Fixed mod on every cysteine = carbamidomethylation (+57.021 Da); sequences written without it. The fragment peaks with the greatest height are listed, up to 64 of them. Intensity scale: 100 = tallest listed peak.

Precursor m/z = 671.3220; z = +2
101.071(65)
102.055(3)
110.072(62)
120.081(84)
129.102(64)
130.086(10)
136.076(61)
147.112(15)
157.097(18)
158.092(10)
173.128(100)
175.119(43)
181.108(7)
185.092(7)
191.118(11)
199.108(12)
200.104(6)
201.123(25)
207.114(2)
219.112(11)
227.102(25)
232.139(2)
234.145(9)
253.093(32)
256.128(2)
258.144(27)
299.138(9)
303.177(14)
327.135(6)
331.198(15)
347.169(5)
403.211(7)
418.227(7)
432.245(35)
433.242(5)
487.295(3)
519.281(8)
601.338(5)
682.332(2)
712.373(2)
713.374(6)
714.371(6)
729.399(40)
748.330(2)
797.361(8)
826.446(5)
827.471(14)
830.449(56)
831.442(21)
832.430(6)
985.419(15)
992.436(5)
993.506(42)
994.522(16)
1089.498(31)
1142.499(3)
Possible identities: {"TVGVGMDYSPTSK": "99%"}
Mods: none
Monoisotopic mass: 1340.6282 Da
Mass error: +0.9 ppm
Bond coverage: 9 of 12
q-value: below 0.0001
Observed mass: 1340.629 Da
Order not shown by the fragments: T1-V2, G5-M6, P10-T11
Peak identities: y1+ = 147.112; y2+ = 234.145; y4+ = 432.245; y5+ = 519.281; y6+ = 682.332; y7+ = 797.361; y9+ = 985.419; b2+ = 201.123; b3+ = 258.144; y1-H2O+ = 129.102; y1-NH3+ = 130.086; a2+ = 173.128; immonium Y = 136.076
Likely interfering peptide: FAQYTGANAIAGR/2 at m/z 670.34, with y1+ = 175.119; b2+ = 219.112; y2+ = 232.139; y3+ = 303.177; b3+ = 347.169; y5+ = 487.295; y6+ = 601.338; y8+ = 729.399; y9+ = 830.449; y10+ = 993.506

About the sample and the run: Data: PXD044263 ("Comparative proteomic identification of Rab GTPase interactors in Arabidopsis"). Species sampled: Arabidopsis thaliana. Sample details: strain: Col-0; material: roots; treatment: naphthyl acetic acid; dose: 5 µM; time: 3 days after treatment (17 days growth); medium: 0.3x Murashige and Skoog, 1% sucrose, liquid; extract: anti-GFP co-immunoprecipitation of crosslinked microsomes. Protein digestion was performed with trypsin. Data acquired on Q Exactive.